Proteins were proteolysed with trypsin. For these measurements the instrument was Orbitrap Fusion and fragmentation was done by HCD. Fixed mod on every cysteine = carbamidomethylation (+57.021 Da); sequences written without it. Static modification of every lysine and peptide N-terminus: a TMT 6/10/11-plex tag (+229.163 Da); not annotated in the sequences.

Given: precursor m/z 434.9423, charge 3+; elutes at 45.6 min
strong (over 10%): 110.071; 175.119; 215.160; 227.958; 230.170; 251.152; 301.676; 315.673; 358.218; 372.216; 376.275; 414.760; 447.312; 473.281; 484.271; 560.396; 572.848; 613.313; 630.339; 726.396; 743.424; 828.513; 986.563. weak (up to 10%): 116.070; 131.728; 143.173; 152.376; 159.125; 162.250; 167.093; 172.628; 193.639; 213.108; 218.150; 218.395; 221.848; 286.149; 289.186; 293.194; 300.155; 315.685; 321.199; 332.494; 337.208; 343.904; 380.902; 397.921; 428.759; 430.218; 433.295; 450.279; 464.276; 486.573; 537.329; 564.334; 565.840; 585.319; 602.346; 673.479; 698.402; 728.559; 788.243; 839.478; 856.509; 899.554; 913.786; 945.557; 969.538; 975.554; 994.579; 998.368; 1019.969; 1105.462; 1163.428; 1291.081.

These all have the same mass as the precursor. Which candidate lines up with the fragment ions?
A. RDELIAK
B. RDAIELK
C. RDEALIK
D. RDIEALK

Option A.

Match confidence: probable, 95%
Fragment matches: 447.312 is y2, 315.673 is b3^2, 376.275 is y1, 613.313 is b3-17, 230.170 is tag ion, 251.152 is b2^2, 560.396 is y3, 726.396 is b4-17, 484.271 is b2-17, 743.424 is b4, 372.216 is b4^2, 630.339 is b3, 828.513 is a5, 856.509 is b5, 193.639 is b1^2, 464.276 is b6^2, 673.479 is y4, 428.759 is b5^2, 839.478 is b5-17, 602.346 is a3